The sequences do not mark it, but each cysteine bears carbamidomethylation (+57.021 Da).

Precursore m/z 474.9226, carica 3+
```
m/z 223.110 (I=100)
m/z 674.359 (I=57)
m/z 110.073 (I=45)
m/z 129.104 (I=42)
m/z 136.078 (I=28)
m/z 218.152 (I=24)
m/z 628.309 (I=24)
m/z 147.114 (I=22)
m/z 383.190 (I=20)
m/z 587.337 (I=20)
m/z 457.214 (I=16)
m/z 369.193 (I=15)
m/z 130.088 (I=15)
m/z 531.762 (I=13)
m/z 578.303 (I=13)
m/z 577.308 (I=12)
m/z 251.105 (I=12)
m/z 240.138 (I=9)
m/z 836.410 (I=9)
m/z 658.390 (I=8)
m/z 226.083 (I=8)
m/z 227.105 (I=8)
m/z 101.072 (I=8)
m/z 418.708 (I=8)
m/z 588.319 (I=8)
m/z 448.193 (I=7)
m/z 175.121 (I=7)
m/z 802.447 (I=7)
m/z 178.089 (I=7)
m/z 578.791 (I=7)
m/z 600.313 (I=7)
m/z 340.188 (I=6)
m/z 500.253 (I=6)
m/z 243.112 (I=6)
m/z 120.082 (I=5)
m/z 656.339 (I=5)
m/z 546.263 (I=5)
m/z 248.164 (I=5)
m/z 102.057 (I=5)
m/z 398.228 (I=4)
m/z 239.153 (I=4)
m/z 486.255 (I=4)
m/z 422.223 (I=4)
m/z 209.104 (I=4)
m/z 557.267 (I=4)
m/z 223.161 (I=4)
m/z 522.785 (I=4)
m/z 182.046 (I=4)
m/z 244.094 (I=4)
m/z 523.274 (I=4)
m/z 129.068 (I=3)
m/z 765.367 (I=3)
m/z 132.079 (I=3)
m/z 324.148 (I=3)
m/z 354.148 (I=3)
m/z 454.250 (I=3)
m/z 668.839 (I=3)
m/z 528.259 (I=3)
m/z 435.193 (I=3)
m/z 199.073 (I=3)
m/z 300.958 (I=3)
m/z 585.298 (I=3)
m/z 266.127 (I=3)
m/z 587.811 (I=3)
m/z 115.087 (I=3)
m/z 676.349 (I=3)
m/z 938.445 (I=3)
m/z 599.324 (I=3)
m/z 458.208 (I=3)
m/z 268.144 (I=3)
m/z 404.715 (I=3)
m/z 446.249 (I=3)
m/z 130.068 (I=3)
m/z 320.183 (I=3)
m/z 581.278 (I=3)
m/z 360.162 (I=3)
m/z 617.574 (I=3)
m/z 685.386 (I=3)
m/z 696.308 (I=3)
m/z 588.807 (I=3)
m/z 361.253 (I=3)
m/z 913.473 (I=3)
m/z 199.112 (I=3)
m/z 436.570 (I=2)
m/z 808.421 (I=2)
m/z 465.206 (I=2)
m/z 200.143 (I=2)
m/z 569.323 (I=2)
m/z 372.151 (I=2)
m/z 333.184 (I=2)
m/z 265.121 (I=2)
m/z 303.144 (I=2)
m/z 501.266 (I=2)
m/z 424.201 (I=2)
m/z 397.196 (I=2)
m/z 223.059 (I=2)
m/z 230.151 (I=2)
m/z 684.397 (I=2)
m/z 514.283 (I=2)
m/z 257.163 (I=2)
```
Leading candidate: DRLDGAHAPELTK - very strong
Calculated monoisotopic mass: 1421.7263 Da
Mass error: +13.8 ppm
Share of listed intensity explained: 35%
Cleavages seen: 8 of 12
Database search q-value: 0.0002
Source protein: Glutaredoxin-3 (GLRX3, O76003)
Residues: 98-110
Cleavage: one end was not made by the enzyme
Peak annotations: 102.06 E immonium, 110.07 H immonium, 129.10 y1-18, 130.09 y1-17, 147.11 y1, 230.15 y2-18, 244.09 internal-DGA, 248.16 y2, 266.13 internal-GAH, 340.19 internal-PEL, 361.25 y3, 383.19 b7^2, 398.23 y7^2, 418.71 b8^2, 500.25 b4, 531.76 b10^2, 557.27 b5, 569.32 y5-18, 587.34 y5, 600.31 a6, 628.31 b6, 658.39 y6, 765.37 b7, 836.41 b8

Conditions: organism=Homo sapiens. Conditions of this sample: strain: HK-2; material: cells. Proteolysis was carried out with trypsin. MS2 spectra: HCD, acquired on Q Exactive.